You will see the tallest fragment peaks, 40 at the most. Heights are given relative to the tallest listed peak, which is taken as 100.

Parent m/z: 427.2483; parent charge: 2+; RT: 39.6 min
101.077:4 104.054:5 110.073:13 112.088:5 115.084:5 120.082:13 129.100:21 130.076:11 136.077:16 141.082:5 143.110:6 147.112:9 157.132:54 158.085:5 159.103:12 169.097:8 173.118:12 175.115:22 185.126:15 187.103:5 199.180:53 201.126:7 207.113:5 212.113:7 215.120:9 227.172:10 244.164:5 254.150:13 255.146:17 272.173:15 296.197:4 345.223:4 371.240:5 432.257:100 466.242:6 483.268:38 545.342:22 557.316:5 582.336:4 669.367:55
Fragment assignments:
- y(2) +PR, 272.17
- y(4) +PN, 483.27
- y(6) +SV, 669.37
- b(2) +AI, 185.13
- b(6), 582.34
- y(2)-NH3, 255.15
- y(4)-NH3, 466.24
- b(3)-H2O, 254.15
- a(2), 157.13
- a(3), 244.16
- imm(R-NH3), 112.09
Best hit: AISVPNPR
How sure: good, 85%
Other candidates: none of these, speculative, 15%
Mods: none | Chemical formula: C37H64N12O11 | Calculated mass: 852.4818 Da | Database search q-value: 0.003

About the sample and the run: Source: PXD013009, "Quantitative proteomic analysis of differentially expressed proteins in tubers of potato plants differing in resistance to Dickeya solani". The sample was taken from Solanum tuberosum. Conditions of this sample: material: tuber tissue. The protein sample was treated with trypsin for digestion. The experiment used Q Exactive as its mass spectrometer.